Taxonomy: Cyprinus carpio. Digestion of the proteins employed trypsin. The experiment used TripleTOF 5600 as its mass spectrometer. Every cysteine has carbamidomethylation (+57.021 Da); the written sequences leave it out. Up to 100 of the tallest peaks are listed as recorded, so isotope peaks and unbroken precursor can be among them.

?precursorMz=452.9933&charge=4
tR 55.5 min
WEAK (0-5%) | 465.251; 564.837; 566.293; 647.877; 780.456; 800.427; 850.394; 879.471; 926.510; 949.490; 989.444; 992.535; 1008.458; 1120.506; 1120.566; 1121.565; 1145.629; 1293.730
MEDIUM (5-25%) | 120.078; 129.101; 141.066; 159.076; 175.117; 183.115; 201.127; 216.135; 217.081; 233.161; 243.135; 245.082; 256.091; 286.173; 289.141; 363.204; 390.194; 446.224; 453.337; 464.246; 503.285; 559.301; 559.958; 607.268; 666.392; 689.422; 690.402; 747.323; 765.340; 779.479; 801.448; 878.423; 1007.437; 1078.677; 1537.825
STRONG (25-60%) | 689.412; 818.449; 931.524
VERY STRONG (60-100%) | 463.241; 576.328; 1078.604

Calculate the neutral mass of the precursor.
Take the m/z, subtract 1.00728, multiply what remains by 4, and you get 1807.944 Da.

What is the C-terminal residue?
That is arginine (R).

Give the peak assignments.
y1 (175.117), y3 (463.241), y4 (576.328), y5 (689.412), y6 (818.449), y7 (931.524), y8 (1078.604), y10 (1293.730), y12 (1537.825), b8 (878.423), b10 (1120.566), y3-NH3 (446.224), y4-NH3 (559.301), y6-H2O (800.427), GT-H2O internal (141.066), GT internal (159.076), SK internal (216.135), TD internal (217.081), IE internal (243.135), SKF internal (363.204), FIEI internal (503.285), F immonium (120.078), y3 isotope (464.246), y3 2nd isotope (465.251), b10 isotope (1121.565)

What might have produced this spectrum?
LGTDESKFIEILCKR
Confidence: almost certain

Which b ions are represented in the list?
b8 and b10.